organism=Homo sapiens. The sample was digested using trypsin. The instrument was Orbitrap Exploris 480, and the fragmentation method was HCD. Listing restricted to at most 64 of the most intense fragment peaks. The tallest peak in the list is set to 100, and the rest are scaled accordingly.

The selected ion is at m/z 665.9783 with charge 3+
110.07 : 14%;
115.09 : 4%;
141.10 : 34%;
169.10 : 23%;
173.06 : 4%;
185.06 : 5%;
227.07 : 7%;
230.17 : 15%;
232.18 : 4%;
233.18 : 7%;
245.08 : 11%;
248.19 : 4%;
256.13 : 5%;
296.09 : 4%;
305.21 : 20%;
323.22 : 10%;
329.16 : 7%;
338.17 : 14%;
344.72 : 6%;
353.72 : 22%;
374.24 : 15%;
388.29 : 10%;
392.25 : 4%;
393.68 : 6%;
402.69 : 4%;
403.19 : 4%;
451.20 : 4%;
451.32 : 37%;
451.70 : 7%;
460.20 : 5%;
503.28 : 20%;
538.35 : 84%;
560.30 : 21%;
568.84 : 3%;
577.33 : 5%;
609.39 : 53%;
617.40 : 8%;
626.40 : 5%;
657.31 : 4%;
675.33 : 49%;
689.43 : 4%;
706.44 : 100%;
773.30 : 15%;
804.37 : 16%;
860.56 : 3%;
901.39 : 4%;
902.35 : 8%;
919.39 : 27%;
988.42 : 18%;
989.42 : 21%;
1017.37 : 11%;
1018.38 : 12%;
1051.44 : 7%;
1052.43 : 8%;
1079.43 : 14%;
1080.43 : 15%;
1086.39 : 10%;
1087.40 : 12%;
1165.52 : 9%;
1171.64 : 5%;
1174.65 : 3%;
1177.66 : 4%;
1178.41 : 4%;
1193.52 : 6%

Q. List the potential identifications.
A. (tmtpro)-S(ph)EGDEDC(cam)LPASK(tmtpro)
Assignment confidence: confident, 99%

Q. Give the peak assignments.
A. int(PA-CO) 141.10, int(PA) 169.10, int(GD) 173.06, int(DE-H2O) 227.07, int(DE) 245.08, int(PAS) 256.13, cleaved tag 305.21, y4-H2O^2 344.72, y4^2 353.72, y1 451.32, b2-H3PO4 503.28, y2 538.35, b3-H3PO4 560.30, y3 609.39, b4-H3PO4 675.33, y4 706.44, b4 773.30, b5-H3PO4 804.37, b5 902.35, b6-H3PO4 919.39, b6 1017.37, b6 iso1 1018.38, b7-H3PO4 1079.43, b7-H3PO4 iso1 1080.43